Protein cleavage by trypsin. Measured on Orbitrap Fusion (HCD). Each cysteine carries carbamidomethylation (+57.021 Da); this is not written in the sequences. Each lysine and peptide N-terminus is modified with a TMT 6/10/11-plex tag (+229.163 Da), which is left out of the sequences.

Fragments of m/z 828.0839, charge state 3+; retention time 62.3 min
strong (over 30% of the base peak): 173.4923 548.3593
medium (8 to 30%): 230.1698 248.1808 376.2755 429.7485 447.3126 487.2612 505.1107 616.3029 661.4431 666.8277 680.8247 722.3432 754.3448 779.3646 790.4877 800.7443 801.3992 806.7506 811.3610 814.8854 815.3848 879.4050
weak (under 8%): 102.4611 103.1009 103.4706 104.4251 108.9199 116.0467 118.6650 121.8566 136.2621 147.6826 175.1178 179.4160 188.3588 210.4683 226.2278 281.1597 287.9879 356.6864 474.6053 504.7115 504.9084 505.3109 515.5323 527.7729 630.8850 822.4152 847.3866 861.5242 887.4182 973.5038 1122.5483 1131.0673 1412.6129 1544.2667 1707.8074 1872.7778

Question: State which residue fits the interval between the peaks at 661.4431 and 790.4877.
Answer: The observed gap, 129.0446, agrees with the residue mass of glutamate (E), 129.0426.

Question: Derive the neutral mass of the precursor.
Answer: The expression (m/z − 1.00728) × 3 evaluates to 2481.230 Da.

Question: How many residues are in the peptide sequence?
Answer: Length: 17 residues.

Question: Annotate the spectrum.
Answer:
230.17 tag ion
376.28 y1
429.75 b5++
447.31 y2
487.26 b6++
548.36 y3
616.30 b8++
661.44 y4
680.82 b9++
754.34 b10++
790.49 y5
806.75 p-CH4SO+++
811.36 b11++
822.42 p-NH3+++
861.52 y6

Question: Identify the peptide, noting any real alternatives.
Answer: TERLEDEEEM(+15.99)NAELTAK
How sure: 0.99